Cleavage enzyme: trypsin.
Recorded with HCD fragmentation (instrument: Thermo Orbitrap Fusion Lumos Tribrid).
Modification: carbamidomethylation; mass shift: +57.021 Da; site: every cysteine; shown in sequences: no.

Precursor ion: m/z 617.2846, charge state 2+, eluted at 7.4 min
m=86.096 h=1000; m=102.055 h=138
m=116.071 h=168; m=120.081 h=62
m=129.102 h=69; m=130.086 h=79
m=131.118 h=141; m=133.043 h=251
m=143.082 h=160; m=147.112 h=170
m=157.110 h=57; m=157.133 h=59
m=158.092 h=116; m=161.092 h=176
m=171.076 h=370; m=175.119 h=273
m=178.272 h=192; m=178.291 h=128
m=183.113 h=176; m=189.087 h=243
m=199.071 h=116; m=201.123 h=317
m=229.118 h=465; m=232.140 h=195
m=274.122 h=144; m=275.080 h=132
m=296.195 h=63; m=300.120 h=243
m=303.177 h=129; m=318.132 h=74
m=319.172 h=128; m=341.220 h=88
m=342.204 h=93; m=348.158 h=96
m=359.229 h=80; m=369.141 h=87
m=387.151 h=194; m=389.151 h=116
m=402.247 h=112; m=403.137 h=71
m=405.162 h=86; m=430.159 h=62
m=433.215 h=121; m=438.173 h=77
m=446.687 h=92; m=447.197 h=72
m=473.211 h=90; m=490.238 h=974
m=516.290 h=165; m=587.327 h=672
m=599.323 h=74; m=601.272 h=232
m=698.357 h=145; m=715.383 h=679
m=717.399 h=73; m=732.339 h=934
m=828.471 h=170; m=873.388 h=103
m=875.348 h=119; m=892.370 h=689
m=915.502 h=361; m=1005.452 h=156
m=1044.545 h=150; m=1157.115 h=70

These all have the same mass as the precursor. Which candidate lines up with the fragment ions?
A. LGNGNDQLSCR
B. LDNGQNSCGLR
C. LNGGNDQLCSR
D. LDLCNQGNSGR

Choice D, LDLCNQGNSGR. The counts of b and y ions that match are 1 for A, 3 for B, 1 for C and 11 for D.

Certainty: almost certain, 99%
Fragment assignments: 175.119 y1; 232.140 y2; 319.172 y3; 433.215 y4; 490.238 y5; 732.339 y7; 892.370 y8; 446.687 y8^2+; 1005.452 y9; 229.118 b2; 342.204 b3; 157.110 y1-H2O; 158.092 y1-NH3; 473.211 y5-NH3; 601.272 y6-NH3; 875.348 y8-NH3; 438.173 y8-NH3^2+; 201.123 a2; 274.122 int. LC; 275.080 int. CN; 389.151 int. DLC; 403.137 int. CNQ; 86.096 L/I immonium; 133.043 C(cam) immonium